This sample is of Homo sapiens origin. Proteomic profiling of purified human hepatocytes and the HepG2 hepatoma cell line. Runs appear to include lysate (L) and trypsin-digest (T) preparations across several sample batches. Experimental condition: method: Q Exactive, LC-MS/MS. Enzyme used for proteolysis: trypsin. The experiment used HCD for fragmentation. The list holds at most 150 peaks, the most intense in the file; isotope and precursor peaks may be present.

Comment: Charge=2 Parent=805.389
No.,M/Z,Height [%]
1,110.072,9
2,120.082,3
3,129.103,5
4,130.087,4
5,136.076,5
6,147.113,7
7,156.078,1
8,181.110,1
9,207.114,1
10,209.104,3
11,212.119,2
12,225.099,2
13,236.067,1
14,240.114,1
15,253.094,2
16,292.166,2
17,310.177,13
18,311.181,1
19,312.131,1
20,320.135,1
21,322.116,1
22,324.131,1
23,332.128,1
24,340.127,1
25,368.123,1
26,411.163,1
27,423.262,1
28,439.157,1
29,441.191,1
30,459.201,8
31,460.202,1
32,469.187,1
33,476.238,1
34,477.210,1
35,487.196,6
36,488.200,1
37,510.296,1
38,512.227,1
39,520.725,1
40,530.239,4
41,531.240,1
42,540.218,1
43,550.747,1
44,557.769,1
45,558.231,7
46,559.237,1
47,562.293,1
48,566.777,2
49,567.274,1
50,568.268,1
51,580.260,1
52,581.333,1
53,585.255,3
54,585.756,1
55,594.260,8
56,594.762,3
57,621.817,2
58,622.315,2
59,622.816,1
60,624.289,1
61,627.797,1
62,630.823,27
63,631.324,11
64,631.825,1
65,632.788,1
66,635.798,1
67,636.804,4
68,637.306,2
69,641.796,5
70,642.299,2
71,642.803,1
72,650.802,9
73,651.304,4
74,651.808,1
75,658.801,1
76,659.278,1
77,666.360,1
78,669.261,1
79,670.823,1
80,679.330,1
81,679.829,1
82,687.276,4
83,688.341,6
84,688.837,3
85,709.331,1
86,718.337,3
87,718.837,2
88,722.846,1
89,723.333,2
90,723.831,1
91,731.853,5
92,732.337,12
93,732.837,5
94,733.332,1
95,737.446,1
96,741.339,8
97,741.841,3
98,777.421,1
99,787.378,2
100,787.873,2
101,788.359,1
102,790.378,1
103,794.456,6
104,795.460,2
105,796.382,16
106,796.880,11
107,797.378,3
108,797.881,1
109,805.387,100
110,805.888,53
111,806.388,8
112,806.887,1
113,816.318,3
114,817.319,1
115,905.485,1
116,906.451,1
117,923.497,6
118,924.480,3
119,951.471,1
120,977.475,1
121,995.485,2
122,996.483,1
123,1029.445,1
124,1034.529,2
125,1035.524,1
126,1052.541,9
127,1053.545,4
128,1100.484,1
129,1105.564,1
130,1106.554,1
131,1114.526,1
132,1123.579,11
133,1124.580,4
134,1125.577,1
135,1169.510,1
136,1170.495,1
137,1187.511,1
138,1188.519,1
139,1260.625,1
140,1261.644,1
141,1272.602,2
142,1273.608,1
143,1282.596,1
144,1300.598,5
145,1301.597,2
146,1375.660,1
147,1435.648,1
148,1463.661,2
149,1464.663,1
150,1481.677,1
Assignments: 147.113 [y1], 310.177 [y2], 423.262 [y3], 510.296 [y4], 581.333 [y5], 794.456 [y7], 923.497 [y8], 1052.541 [y9], 1123.579 [y10], 562.293 [y10^2+], 630.823 [y11^2+], 1375.660 [y12], 688.341 [y12^2+], 731.853 [y13^2+], 487.196 [b4], 558.231 [b5], 687.276 [b6], 816.318 [b7], 1029.445 [b9], 1100.484 [b10], 550.747 [b10^2+], 1187.511 [b11], 594.260 [b11^2+], 1300.598 [b12], 650.802 [b12^2+], 1463.661 [b13], 732.337 [b13^2+], 129.103 [y1-H2O], 130.087 [y1-NH3], 292.166 [y2-H2O], 777.421 [y7-NH3], 905.485 [y8-H2O], 1034.529 [y9-H2O], 1105.564 [y10-H2O], 621.817 [y11-H2O^2+], 679.330 [y12-H2O^2+], 722.846 [y13-H2O^2+], 332.128 [b3-H2O], 469.187 [b4-H2O], 540.218 [b5-H2O], 669.261 [b6-H2O], 1169.510 [b11-H2O], 1170.495 [b11-NH3], 585.255 [b11-H2O^2+], 1282.596 [b12-H2O], 641.796 [b12-H2O^2+], 723.333 [b13-H2O^2+], 207.114 [a2], 459.201 [a4], 530.239 [a5], 659.278 [a6], 1272.602 [a12], 796.382 [prec-H2O^2+], 805.387 [prec^2+], 181.110 [int. HA-CO], 209.104 [int. HA], 225.099 [int. DH-CO], 253.094 [int. DH], 322.116 [int. SDH-H2O], 324.131 [int. DHA], 340.127 [int. SDH], 411.163 [int. SDHA], 110.072 [Imm-H], 120.082 [Imm-F], 136.076 [Imm-Y], 311.181 [y2 isotope], 460.202 [a4 isotope], 488.200 [b4 isotope], 531.240 [a5 isotope], 559.237 [b5 isotope], 585.756 [b11-H2O^2+ isotope], 594.762 [b11^2+ isotope], 622.315 [y11-H2O^2+ isotope], 622.816 [y11-H2O^2+ 2nd isotope], 631.324 [y11^2+ isotope], 631.825 [y11^2+ 2nd isotope], 642.299 [b12-H2O^2+ isotope], 642.803 [b12-H2O^2+ 2nd isotope], 651.304 [b12^2+ isotope], 651.808 [b12^2+ 2nd isotope], 679.829 [y12-H2O^2+ isotope], 688.837 [y12^2+ isotope], 723.831 [b13-H2O^2+ isotope], 732.837 [b13^2+ isotope], 733.332 [b13^2+ 2nd isotope], 795.460 [y7 isotope], 796.880 [prec-H2O^2+ isotope], 797.378 [prec-H2O^2+ 2nd isotope], 797.881 [prec-H2O^2+ 3rd isotope], 805.888 [prec^2+ isotope], 806.388 [prec^2+ 2nd isotope], 806.887 [prec^2+ 3rd isotope], 817.319 [b7 isotope], 1035.524 [y9-H2O isotope], 1053.545 [y9 isotope], 1124.580 [y10 isotope], 1125.577 [y10 2nd isotope], 1188.519 [b11 isotope], 1273.608 [a12 isotope], 1301.597 [b12 isotope], 1464.663 [b13 isotope]
ID: FSDHAEEGRASIYK (confidence 0.99)
PTMs: none | Source protein: Flavin-containing monooxygenase 3 (FMO3, P31513) | Protein positions: 43-56 | Protein's organism: Homo sapiens | Observed mass: 1608.763 Da | Order not shown by the fragments: G8-R9